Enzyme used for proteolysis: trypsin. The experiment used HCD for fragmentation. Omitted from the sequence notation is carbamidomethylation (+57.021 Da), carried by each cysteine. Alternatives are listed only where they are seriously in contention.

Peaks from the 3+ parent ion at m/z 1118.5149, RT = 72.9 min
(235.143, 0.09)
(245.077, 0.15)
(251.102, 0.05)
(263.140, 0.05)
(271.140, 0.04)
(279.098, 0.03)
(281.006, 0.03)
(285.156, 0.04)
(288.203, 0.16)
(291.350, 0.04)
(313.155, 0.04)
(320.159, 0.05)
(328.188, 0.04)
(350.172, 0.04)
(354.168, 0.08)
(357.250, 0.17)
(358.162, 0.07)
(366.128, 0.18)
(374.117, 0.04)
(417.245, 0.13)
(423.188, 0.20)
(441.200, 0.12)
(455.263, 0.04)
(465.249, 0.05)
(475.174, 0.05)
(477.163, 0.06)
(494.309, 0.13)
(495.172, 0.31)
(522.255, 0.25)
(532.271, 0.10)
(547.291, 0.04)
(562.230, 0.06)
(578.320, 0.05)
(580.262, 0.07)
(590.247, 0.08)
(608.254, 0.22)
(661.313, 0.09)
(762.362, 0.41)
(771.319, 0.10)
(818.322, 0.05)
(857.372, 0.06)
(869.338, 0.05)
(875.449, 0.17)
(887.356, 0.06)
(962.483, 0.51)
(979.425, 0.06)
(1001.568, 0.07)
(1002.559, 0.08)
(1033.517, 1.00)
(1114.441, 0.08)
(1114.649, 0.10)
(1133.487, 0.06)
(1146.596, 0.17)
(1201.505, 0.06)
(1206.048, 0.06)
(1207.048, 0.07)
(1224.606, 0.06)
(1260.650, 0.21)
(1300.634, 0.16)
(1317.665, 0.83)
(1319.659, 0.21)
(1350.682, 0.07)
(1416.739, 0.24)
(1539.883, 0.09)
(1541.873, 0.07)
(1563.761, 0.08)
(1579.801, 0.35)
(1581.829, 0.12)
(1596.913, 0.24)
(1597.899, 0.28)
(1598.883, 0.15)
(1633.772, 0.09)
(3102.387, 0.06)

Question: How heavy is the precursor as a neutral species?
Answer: The calculation (m/z − 1.00728) × 3 returns 3352.523 Da.

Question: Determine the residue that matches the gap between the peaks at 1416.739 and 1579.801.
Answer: Subtraction gives 163.062, which matches the residue mass of tyrosine (Y) (163.063).

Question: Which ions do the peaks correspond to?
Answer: int. VY-CO at 235.143 | int. DE at 245.077 | b2 at 251.102 | int. VY at 263.140 | int. VGN at 271.140 | int. YD at 279.098 | int. GNI at 285.156 | y2 at 288.203 | int. YVG at 320.159 | int. SVY at 350.172 | int. DEI at 358.162 | b3 at 366.128 | int. EDE at 374.117 | y3 at 417.245 | b4-H2O at 477.163 | b4 at 495.172 | y4 at 532.271 | a5 at 580.262 | b5-H2O at 590.247 | b5 at 608.254 | y5 at 661.313 | y6 at 762.362 | b6 at 771.319 | y7 at 875.449 | y8 at 962.483 | y9 at 1033.517 | y10 at 1146.596 | b10 at 1201.505 | y11 at 1260.650 | y12-NH3 at 1300.634 | y12 at 1317.665 | y13 at 1416.739 | y14 at 1579.801 | y29++ at 1633.772

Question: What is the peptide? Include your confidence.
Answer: SYDEIYNQTSGDNTSVYVGNIASLTEDEIR, high, 99%

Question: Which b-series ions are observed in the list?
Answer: b2, b3, b4, b5, b6 and b10.

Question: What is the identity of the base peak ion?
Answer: That peak, m/z 1033.517, is y9: the last 9 residues (ASLTEDEIR), charge 1+.

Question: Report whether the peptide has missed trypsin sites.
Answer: It has none.